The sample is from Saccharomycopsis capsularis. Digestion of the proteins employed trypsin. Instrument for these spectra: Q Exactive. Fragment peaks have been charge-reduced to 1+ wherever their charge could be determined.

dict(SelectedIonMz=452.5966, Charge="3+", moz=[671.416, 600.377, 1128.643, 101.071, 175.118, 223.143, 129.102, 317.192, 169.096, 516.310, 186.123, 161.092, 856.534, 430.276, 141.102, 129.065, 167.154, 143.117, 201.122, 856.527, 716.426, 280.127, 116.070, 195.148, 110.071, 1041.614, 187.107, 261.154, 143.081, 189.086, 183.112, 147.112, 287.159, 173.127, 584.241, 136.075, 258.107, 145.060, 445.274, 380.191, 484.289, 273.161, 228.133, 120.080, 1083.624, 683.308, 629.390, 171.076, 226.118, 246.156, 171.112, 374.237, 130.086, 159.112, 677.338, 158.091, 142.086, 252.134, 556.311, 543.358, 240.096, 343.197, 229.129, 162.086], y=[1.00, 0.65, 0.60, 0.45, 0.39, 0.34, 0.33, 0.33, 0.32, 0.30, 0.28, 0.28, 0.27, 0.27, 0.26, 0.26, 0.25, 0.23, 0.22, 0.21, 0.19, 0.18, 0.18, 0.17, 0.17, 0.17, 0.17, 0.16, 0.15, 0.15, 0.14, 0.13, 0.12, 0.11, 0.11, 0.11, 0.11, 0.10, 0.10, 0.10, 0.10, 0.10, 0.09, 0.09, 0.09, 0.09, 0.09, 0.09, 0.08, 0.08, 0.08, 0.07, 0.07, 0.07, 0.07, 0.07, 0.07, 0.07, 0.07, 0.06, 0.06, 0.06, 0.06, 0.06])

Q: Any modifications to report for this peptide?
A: Yes, list carbamidomethylation on K7.

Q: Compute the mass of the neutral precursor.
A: 1354.768 Da, from (m/z − 1.00728) × 3.

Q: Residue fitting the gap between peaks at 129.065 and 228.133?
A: A residue mass of 99.068, that of valine (V), matches the observed gap of 99.068.

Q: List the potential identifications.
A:
#1 GAVSGQK[Carbamidomethyl]AGLIAAR | fairly confident

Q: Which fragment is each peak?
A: [(175.118, "y1 +R"), (246.156, "y2 +A"), (317.192, "y3 +A"), (430.276, "y4 +I"), (543.358, "y5 +L"), (600.377, "y6 +G"), (671.416, "y7 +A"), (856.534, "y8 +K[Carbamidomethyl]"), (1041.614, "y10 +GQ"), (1128.643, "y11 +S"), (129.065, "b2 +GA"), (228.133, "b3 +V"), (158.091, "y1-NH3"), (229.129, "y2-NH3"), (484.289, "y9-NH3^2"), (556.311, "y11-NH3^2"), (101.071, "a2"), (143.081, "internal-AA"), (143.117, "internal-AV-CO"), (145.060, "internal-SG"), (159.112, "internal-VS-CO"), (169.096, "internal-VS-H2O"), (171.112, "internal-AV"), (187.107, "internal-VS")]

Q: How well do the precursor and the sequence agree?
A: From the calculated m/z, 452.5966, an error of -0.1 ppm follows.